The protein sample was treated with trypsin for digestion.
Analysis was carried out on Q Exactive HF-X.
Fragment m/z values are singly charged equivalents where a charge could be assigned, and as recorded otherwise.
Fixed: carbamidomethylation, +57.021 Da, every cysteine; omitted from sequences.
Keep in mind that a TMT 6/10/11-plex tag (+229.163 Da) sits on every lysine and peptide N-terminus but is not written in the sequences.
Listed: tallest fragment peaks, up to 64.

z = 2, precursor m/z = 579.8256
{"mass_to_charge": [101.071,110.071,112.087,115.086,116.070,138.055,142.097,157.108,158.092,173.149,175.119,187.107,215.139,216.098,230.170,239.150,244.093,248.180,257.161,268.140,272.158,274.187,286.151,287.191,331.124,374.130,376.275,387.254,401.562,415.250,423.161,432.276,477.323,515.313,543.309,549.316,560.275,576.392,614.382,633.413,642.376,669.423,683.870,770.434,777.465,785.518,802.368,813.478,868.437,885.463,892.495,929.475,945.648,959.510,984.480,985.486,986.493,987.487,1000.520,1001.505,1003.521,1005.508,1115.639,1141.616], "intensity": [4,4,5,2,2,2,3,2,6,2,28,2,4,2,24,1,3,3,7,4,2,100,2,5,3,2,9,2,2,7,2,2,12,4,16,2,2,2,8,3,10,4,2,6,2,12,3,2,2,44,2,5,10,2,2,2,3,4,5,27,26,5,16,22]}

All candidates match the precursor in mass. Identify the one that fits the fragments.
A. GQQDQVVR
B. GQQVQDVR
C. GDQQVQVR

B, which is GQQVQDVR.

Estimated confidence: 99%
What each peak is:
Q immonium 101.071
R-NH3 immonium 112.087
y(1)-H2O 157.108
y(1)-NH3 158.092
y(1) 175.119
internal QD-CO 216.098
whole tag 230.170
internal QD 244.093
y(2)-NH3 257.161
y(2) 274.187
b(1) 287.191
a(2) 387.254
b(2) 415.250
a(3) 515.313
b(3) 543.309
a(4) 614.382
b(4) 642.376
b(5) 770.434
b(6)-NH3 868.437
b(6) 885.463